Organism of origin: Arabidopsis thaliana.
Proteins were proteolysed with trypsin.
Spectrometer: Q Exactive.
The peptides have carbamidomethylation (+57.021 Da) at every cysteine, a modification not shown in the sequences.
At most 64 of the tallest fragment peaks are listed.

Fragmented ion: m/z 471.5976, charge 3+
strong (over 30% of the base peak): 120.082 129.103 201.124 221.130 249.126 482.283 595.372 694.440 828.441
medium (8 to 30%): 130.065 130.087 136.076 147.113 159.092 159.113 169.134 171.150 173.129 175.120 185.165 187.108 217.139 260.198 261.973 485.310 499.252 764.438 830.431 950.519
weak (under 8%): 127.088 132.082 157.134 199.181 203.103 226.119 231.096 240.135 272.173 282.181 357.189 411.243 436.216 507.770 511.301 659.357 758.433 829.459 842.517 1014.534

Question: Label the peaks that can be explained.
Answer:
147.11,y1 +K
260.20,y2 +L
511.30,y4 +NH
828.44,y7 +GM[Oxidation]I
1014.53,y8 +W
507.77,y8 2+
201.12,b2 +LS
129.10,y1-H2O
130.09,y1-NH3
950.52,y8-CH4SO
499.25,y8-NH3 2+
282.18,b3-H2O
173.13,a2
159.09,W immonium

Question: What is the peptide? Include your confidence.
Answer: LSVVWGM[Oxidation]INHLK
Certainty: very strong, 99%